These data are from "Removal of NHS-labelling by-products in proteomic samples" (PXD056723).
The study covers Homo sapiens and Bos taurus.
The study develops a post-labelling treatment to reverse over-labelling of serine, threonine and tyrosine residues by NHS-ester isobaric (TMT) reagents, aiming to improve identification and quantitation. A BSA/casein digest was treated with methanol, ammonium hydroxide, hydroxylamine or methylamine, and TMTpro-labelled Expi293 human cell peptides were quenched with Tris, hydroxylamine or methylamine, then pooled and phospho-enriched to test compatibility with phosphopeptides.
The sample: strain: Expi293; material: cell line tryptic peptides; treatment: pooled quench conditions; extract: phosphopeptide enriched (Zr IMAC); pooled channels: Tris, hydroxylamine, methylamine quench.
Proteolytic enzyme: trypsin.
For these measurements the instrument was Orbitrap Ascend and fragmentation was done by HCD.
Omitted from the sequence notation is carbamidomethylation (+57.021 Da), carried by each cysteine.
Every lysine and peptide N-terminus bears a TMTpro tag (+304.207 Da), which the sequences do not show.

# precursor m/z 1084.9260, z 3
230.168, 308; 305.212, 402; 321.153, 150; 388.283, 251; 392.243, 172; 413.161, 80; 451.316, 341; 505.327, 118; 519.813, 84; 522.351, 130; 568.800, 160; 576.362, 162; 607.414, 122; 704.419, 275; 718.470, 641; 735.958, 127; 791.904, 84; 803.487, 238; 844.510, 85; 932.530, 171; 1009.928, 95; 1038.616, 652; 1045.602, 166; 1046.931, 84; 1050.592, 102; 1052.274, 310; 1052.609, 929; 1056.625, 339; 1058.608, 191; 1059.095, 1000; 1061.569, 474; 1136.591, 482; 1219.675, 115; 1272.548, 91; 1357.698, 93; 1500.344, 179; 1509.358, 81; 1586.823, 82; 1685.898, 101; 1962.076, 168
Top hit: SLAQVEEPAIENVKPPGS(ph)PVAK
Reliability: 0.99
Mods: phosphorylation on S18; Elemental formula: C124[13C]21H242N29[15N]6O45P; Theoretical neutral mass: 3251.7988 Da; Precursor mass error: -13.1 ppm; Explained intensity: 73%; Backbone bonds with an ion: 11 of 21; Protein match: DNA helicase MCM9 (MCM9, Q9NXL9); Location: 898-919; Taxon: Homo sapiens; Measured neutral mass: 3251.756 Da; Order not fixed by the main ion series: P8-K14, P15-S18, P19-V20
Annotation:
b14 2+ 1059.095
p-H3PO4 3+ 13C 1052.609
y8-H3PO4 1038.616
y4 718.470
y8 1136.591
b7 1061.569
cleaved tag 305.212
y1 451.316
p-H3PO4 3+ 1052.274
b4 704.419
b5 803.487
b1 392.243
b6 932.530
b3 576.362
y8 2+ 568.800
y2 522.351
y9-H3PO4 2+ 735.958
b2 505.327
b14-NH3 2+ 1050.592
b20-NH3 2+ 1357.698
y6-H3PO4 844.510
y8-H3PO4 2+ 519.813